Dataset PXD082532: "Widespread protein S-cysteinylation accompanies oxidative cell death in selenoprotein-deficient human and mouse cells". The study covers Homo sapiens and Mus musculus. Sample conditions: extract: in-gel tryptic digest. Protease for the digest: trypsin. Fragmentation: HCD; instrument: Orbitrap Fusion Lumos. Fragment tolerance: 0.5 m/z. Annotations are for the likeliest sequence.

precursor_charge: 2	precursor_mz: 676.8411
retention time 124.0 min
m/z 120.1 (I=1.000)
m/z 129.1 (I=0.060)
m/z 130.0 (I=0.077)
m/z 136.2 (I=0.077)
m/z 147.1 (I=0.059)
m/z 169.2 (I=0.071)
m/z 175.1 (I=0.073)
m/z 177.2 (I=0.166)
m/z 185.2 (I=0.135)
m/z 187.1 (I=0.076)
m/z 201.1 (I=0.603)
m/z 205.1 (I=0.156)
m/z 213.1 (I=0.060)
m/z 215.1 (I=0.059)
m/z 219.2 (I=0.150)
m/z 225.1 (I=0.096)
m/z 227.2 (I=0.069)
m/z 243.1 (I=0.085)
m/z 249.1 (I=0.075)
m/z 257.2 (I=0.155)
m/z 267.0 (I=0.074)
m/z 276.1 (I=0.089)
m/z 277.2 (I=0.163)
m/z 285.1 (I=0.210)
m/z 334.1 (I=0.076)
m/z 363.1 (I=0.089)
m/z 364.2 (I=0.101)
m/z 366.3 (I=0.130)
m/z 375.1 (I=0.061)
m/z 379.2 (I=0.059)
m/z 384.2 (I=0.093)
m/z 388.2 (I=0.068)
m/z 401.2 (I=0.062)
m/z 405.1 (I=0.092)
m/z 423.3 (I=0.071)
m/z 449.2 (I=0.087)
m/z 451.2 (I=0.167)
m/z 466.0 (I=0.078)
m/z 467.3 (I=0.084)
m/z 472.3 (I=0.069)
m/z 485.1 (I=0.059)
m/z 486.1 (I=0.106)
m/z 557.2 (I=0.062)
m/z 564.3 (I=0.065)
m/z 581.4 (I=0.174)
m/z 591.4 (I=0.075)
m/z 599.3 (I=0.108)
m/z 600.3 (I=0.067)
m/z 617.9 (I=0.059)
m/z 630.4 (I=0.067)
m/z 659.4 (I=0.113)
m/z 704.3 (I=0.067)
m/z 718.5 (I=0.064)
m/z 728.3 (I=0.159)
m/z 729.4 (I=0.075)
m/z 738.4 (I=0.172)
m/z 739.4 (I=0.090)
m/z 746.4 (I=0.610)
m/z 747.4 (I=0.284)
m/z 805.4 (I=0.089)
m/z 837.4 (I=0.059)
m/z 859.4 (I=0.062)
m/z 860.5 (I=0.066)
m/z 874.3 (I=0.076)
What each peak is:
* 219.2 = y2 +EA
* 423.3 = y4 +GF
* 285.1 = b2 +(+42.01)-EI
* 384.2 = b3 +V
* 599.3 = b5 +TN
* 746.4 = b6 +F
* 859.4 = b7 +L
* 201.1 = y2-18
* 405.1 = y4-18
* 467.3 = b4-18
* 581.4 = b5-18
* 728.3 = b6-18
* 257.2 = a2
* 366.3 = b3-18 or y3
* 120.1 = immonium F
* 747.4 = b6 isotope
ID: (+42.01)-EIVTNFLAGFEA
Est. probability: 80%
Other possibilities: something unlisted (confidence 20%)
Observed mass: 1351.668 Da